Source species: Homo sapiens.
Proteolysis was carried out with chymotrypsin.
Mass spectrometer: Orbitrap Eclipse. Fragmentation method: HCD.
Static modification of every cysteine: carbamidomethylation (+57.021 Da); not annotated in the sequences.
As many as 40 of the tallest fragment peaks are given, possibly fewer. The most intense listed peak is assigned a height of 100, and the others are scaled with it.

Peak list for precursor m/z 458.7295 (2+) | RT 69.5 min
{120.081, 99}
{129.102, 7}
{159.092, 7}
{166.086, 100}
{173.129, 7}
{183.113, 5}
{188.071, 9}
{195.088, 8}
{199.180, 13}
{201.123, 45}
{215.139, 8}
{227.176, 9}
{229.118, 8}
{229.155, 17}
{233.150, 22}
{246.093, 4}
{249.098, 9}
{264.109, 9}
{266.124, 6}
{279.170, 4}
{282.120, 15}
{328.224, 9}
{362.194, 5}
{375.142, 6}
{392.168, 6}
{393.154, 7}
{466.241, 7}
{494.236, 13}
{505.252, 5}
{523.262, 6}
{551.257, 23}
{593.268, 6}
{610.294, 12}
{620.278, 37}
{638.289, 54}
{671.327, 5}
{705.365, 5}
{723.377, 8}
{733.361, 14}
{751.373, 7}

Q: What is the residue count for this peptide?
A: Residues: 8.

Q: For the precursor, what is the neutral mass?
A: 915.444 Da, calculated as (m/z − 1.00728) × 2.

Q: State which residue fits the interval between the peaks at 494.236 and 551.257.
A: The match is glycine (G): gap 57.021, residue mass 57.021.

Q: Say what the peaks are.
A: y1 at 166.086, y2 at 279.170, b2 at 229.118, b4 at 494.236, b5 at 551.257, b6 at 638.289, b7 at 751.373, b6-H2O at 620.278, b7-H2O at 733.361, a2 at 201.123, a4 at 466.241, a5 at 523.262, a6 at 610.294, a7 at 723.377, HG internal at 195.088, HGS-H2O internal at 264.109, QH internal at 266.124, HGS internal at 282.120, imm(F) at 120.081

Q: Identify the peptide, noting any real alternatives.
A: DLQHGSLF
Probability correct: 99%

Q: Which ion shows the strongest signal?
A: m/z 166.086 is due to y1, that is, the last residue (F), charge 1+.

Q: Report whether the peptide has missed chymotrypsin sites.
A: The sequence shows 2: after L2 and L7.

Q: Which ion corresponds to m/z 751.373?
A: Peak m/z 751.373 -> b7: the first 7 residues (DLQHGSL), charge 1+.